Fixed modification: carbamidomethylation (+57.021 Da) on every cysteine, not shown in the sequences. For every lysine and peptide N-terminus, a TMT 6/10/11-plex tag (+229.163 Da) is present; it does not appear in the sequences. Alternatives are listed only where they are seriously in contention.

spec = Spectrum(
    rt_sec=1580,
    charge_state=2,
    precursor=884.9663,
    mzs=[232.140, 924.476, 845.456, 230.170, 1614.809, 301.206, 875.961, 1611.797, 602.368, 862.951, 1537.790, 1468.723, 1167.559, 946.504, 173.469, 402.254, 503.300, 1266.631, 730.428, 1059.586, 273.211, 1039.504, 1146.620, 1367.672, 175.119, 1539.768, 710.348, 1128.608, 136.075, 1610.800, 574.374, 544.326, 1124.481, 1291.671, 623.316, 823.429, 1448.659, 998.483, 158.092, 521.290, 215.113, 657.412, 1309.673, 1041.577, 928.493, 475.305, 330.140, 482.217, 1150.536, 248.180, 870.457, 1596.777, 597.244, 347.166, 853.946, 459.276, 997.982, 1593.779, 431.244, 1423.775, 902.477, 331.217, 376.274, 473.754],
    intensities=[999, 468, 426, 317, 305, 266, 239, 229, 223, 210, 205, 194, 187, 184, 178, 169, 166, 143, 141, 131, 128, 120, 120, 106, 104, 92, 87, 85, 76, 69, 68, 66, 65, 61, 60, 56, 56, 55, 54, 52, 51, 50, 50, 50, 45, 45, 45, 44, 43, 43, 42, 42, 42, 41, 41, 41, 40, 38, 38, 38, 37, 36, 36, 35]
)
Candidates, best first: {"ATTVQDTISYIDGR": 0.99}
Theoretical neutral mass: 1767.9206 Da | Precursor error: -1.4 ppm | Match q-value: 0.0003 | Protein: Methylthioribose-1-phosphate isomerase (MRI1, G0RXR7) | Precursor neutral mass: 1767.918 Da
Interpreted peaks: [(232.140, "y2"), (924.476, "y8"), (845.456, "b6"), (230.170, "whole tag"), (301.206, "b1"), (875.961, "precursor-18(2+)"), (602.368, "b4"), (1537.790, "b12"), (1468.723, "y13"), (1167.559, "y10"), (946.504, "b7"), (402.254, "b2"), (503.300, "b3"), (1266.631, "y11"), (730.428, "b5"), (1059.586, "b8"), (273.211, "a1"), (1039.504, "y9"), (1146.620, "b9"), (1367.672, "y12"), (175.119, "y1"), (710.348, "y6"), (1128.608, "b9-18"), (136.075, "Y immonium"), (574.374, "a4"), (1291.671, "b10-18"), (623.316, "y5"), (823.429, "y7"), (158.092, "y1-17"), (215.113, "y2-17"), (1309.673, "b10"), (1041.577, "b8-18"), (928.493, "b7-18"), (475.305, "a3"), (330.140, "y3-17"), (1150.536, "y10-17"), (347.166, "y3")]

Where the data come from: The specimen is from Thermochaetoides thermophila. Experimental condition: strain: CGMCC 3.17990; material: mycelium; medium: CCM medium; time: 3 days growth; temperature: 30, 50 and 55 °C mixed in one TMT set; fraction: 18. Proteolytic enzyme: trypsin. Data were collected with HCD fragmentation on Q Exactive Plus.